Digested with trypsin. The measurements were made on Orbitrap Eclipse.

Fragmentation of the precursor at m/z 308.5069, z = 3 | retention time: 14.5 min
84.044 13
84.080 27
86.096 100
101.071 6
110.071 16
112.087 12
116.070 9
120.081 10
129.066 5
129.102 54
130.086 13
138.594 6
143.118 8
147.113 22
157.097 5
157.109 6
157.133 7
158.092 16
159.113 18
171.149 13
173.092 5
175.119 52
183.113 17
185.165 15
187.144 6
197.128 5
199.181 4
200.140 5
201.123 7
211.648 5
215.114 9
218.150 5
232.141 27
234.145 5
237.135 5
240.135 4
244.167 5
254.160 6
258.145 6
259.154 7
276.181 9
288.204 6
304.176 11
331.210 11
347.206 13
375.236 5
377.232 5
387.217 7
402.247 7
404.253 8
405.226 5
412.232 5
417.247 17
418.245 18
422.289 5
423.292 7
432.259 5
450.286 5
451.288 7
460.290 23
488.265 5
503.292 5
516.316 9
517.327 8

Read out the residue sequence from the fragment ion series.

Since the precursor at m/z 308.5069 has charge 3+, its neutral mass is 922.499 Da.

From a start of water plus a proton (19.018), the y ions read from the C-terminal end:
y1 175.119: +156.101 = R
y2 232.141: +57.022 = G
y3 331.210: +99.069 = V
y4 418.245: +87.035 = S
From the last y ion up to MH+: 505.26 = a gap that this step does not resolve

b series, read from the N-terminus, starting from a proton (1.007):
b2 304.176: +303.169 = a gap (could be F + R, in either order)
b3 405.226: +101.050 = T

b 405.226 plus y 418.245 differs from the neutral mass plus two protons by 101.04 = T

Sequence with mass gaps: (303.169 Da)TTSVGR.

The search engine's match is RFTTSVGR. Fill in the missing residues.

- RF: calculated 303.170, observed 303.169
Its calculated mass is 922.498 Da, and the precursor gives 922.499.

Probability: 0.99
Fragment ions: immonium R-NH3 (112.087); immonium F (120.081); y1-H2O (157.109); y1-NH3 (158.092); y1 (175.119); y2-NH3 (215.114); y2 (232.141); a2 (276.181); b2 (304.176); y3 (331.210); a3 (377.232); b3-H2O (387.217); b3 (405.226); y4 (418.245); b4-H2O (488.265)